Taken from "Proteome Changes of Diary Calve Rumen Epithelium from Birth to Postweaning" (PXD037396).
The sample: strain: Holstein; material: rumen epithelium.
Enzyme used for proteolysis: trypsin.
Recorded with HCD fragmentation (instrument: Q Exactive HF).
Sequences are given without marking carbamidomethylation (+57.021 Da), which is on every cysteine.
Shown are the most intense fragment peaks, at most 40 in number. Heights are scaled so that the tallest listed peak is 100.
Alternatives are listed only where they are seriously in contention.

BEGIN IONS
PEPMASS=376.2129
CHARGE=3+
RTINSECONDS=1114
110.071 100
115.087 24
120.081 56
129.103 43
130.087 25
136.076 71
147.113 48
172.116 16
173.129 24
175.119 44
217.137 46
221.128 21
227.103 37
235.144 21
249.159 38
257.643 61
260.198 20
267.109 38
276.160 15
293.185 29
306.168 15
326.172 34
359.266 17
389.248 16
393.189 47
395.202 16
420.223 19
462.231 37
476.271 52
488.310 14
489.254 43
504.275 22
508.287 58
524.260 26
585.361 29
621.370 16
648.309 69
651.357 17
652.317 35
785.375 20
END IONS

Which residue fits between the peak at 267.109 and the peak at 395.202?
Here the gap is 128.093, a match for lysine (K) with its residue mass of 128.095.

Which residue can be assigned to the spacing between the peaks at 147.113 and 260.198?
Taking the difference yields 113.085, in agreement with leucine or isoleucine (L/I), residue mass 113.084.

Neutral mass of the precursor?
1125.617 Da, obtained as 3 × (m/z − 1.00728).

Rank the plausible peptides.
HEKFPEVLK
Estimated confidence: 99%

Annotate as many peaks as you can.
{"147.113": "y1", "260.198": "y2", "359.266": "y3", "488.310": "y4", "585.361": "y5", "293.185": "y5++", "267.109": "b2", "395.202": "b3", "129.103": "y1-H2O", "130.087": "y1-NH3", "524.260": "b4-H2O", "326.172": "internal PEV", "110.071": "imm. H", "120.081": "imm. F"}